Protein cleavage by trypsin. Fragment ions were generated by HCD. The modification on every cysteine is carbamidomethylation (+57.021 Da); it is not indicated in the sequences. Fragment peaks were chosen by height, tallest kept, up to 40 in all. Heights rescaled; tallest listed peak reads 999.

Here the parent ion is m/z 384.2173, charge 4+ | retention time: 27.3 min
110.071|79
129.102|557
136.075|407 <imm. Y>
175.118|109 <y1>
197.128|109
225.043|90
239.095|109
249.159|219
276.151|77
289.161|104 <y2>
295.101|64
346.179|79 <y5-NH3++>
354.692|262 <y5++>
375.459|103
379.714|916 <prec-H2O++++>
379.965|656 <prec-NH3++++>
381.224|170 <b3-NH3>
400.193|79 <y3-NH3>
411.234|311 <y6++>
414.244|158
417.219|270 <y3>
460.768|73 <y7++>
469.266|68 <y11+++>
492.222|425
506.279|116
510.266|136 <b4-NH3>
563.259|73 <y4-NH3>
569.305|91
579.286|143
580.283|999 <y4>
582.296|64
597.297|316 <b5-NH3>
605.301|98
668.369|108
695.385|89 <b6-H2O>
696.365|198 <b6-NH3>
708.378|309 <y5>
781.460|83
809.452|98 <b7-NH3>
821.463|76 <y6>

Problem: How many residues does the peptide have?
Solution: Its length is 12 residues.

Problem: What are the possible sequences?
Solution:
- QLRESVIKYQNR | 0.99

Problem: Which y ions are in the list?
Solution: y1, y2, y3, y4, y5, y6, y7 and y11.